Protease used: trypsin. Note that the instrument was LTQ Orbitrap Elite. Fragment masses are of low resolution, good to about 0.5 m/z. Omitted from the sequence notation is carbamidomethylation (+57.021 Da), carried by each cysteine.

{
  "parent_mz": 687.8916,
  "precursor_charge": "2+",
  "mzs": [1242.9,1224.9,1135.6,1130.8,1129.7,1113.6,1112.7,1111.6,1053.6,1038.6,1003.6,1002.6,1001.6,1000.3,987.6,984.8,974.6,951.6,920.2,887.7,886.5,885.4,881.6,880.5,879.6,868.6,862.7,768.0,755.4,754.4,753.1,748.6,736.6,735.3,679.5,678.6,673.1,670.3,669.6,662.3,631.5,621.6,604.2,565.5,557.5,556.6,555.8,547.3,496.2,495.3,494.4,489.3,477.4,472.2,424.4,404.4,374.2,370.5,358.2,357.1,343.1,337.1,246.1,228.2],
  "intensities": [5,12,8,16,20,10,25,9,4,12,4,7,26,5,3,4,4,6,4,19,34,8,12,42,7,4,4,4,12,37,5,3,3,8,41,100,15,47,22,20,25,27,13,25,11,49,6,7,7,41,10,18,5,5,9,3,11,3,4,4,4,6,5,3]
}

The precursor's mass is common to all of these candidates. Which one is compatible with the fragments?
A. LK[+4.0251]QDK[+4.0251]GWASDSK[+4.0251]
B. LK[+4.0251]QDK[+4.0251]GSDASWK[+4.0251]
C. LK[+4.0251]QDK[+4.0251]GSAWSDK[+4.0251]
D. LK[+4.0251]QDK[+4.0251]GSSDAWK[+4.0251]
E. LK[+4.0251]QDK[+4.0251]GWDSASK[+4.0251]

Answer: B, LK[+4.0251]QDK[+4.0251]GSDASWK[+4.0251]. Match counts for b and y ions: 12 for A, 18 for B, 12 for C, 14 for D and 12 for E.

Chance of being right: 99%
Explained peaks:
228.2 → b2-H2O
337.1 → y2
374.2 → b3
424.4 → y3
472.2 → b4-NH3
489.3 → b4
495.3 → y4
496.2 → y4 isotope
565.5 → y10++
621.6 → b5
631.5 → y11++
748.6 → b7-NH3
754.4 → y7
755.4 → y7 isotope
868.6 → y8-H2O
880.5 → b8
881.6 → b8 isotope
886.5 → y8
887.7 → y8 isotope
951.6 → b9
1001.6 → y9
1002.6 → y9 isotope
1038.6 → b10
1111.6 → y10-H2O
1112.7 → y10-NH3
1113.6 → y10-NH3 isotope
1129.7 → y10
1130.8 → y10 isotope